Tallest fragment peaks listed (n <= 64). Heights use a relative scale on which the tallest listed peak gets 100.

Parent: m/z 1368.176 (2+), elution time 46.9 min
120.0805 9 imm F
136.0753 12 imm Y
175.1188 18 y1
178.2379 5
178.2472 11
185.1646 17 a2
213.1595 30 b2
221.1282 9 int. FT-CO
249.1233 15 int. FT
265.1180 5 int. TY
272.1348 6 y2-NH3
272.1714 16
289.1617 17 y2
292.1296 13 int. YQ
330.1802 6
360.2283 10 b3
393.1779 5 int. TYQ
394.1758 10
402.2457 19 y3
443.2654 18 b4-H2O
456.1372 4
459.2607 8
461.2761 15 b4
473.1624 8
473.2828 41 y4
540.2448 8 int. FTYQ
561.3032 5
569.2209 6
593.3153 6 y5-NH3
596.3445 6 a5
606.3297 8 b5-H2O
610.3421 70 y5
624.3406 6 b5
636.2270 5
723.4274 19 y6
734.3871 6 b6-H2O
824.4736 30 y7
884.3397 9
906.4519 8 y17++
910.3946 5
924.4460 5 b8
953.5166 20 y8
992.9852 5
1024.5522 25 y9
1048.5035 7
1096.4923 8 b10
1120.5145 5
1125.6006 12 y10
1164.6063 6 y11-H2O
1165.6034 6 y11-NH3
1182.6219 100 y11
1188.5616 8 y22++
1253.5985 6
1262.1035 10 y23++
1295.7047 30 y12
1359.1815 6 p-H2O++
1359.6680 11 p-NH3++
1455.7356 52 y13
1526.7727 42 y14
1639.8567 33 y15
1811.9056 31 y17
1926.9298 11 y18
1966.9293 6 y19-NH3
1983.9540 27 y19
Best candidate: LVFTYQGDGDLAC[+57.0215]IGTAETIHALNR - firm
Bonds covered: 22 of 24
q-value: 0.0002
Precursor neutral mass: 2734.337 Da
Order not shown by the fragments: L1-V2, G9-D10

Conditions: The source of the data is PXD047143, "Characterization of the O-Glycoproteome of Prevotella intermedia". The specimen is from Prevotella intermedia ATCC 25611 = DSM 20706. Sample details: strain: ATCC 25611. The proteins had been digested by trypsin. Instrument: Orbitrap Fusion Lumos; fragmentation: HCD.